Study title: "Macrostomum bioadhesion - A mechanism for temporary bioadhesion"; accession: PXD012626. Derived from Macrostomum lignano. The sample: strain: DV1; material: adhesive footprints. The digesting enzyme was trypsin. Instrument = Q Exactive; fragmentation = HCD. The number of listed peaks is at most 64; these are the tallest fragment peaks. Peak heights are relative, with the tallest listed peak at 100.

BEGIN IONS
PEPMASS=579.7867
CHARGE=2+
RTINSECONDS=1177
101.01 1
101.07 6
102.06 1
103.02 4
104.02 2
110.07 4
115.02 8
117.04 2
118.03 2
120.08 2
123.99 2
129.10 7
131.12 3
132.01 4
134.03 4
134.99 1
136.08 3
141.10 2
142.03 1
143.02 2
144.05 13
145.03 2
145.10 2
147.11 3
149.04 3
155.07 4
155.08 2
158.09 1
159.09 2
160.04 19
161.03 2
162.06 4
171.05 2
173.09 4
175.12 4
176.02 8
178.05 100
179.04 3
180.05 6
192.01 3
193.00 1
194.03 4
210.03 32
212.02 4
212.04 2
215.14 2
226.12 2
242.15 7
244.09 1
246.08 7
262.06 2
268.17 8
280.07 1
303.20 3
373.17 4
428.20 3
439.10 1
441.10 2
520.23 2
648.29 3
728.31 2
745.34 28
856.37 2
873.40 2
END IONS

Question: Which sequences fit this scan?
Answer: ATLQPGAGQC[+57.0215]R - firm

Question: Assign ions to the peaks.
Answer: 745.34 (y7), 268.17 (b3-H2O), 101.07 (Q immonium), 173.09 (b2), 175.12 (y1), 373.17 (y7^2), 648.29 (y6), 520.23 (y4), 155.08 (b2-H2O), 145.10 (a2), 856.37 (y8-NH3), 728.31 (y7-NH3), 873.40 (y8), 158.09 (y1-NH3)

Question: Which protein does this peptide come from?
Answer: Glyoxalase domain-containing protein 4 (A0A1I8IK83), residues 260 to 270; number of other genes with the same peptide: 4.